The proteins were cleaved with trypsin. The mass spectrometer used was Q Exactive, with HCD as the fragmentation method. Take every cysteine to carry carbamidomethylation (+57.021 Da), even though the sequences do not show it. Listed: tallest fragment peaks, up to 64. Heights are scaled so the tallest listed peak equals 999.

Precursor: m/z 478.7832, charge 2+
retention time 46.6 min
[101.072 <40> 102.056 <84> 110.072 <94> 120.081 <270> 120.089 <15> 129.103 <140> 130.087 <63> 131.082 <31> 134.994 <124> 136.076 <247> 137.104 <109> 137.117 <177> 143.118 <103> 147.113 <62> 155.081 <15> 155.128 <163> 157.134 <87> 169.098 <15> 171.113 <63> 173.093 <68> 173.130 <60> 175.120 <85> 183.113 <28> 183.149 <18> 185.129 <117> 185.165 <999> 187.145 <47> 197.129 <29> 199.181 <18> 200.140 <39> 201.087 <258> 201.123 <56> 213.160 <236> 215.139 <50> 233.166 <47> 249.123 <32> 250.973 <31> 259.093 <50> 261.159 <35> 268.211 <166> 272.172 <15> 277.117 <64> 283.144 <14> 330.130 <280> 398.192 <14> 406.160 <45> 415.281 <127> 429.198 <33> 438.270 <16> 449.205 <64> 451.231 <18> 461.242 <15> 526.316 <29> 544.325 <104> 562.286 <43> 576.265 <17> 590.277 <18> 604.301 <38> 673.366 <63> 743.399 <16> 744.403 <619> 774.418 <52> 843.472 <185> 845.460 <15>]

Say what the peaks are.
155.128 (y1 +K(+8)), 268.211 (y2 +L), 415.281 (y3 +F), 544.325 (y4 +E), 673.366 (y5 +E), 744.403 (y6 +A), 843.472 (y7 +V), 213.160 (b2 +IV), 137.117 (y1-H2O), 526.316 (y4-H2O), 185.165 (a2), 143.118 (internal-VA-CO), 171.113 (internal-VA), 173.093 (internal-AE-CO), 201.087 (internal-AE), 233.166 (internal-FL-CO), 249.123 (internal-EF-CO), 259.093 (internal-EE), 261.159 (internal-FL), 277.117 (internal-EF), 330.130 (internal-AEE), 406.160 (internal-EEF), 429.198 (internal-VAEE), 102.056 (immonium E), 120.081 (immonium F)

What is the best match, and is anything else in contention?
- IVAEEFLK(+8) - 0.99